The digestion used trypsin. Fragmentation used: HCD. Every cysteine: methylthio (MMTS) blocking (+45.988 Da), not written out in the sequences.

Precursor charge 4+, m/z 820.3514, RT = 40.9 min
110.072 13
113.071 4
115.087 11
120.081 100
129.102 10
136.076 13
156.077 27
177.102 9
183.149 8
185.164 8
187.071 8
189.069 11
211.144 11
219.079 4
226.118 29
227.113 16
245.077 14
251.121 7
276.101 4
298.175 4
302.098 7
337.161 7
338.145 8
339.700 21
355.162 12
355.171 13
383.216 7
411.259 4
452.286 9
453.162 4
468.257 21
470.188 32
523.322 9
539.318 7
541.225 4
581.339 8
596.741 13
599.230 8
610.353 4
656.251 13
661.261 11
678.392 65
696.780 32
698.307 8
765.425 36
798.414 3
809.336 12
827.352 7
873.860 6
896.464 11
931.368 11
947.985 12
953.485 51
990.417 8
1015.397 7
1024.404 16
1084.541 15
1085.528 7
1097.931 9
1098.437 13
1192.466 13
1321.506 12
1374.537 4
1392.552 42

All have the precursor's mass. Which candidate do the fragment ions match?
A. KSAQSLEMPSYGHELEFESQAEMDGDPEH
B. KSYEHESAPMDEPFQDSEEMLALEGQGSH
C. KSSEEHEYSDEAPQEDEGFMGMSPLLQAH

Pick C, KSSEEHEYSDEAPQEDEGFMGMSPLLQAH. For the b and y ions, the match counts are 1 for A, 1 for B and 25 for C.

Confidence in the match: 0.99
Ions assigned: 110.07 [immonium H]; 120.08 [immonium F]; 136.08 [immonium Y]; 156.08 [y1]; 183.15 [int PL-CO]; 187.07 [int EG]; 189.07 [int MG]; 211.14 [int PL]; 219.08 [int MS]; 226.12 [y4-NH3++]; 227.11 [y2]; 245.08 [int DE]; 276.10 [int GMS]; 298.18 [int SPL]; 302.10 [int DEG]; 337.16 [y3-H2O]; 338.15 [y3-NH3]; 339.70 [y6++]; 355.16 [int PQE]; 355.17 [y3]; 383.22 [y7++]; 411.26 [int SPLL]; 452.29 [int PLLQ]; 468.26 [y4]; 470.19 [int PQED]; 523.32 [int PLLQA]; 581.34 [y5]; 596.74 [b10++]; 599.23 [int PQEDE]; 656.25 [int PQEDEG]; 661.26 [b11++]; 678.39 [y6]; 696.78 [b12++]; 698.31 [b6]; 765.43 [y7]; 809.34 [b14++]; 827.35 [b7]; 873.86 [b15++]; 896.46 [y8]; 931.37 [b16++]; 953.49 [y9]; 990.42 [b8]; 1015.40 [b18-H2O++]; 1024.40 [b18++]; 1097.93 [b19++]; 1098.44 [b19++ isotope]; 1192.47 [b10]; 1321.51 [b11]; 1374.54 [b12-H2O]; 1392.55 [b12]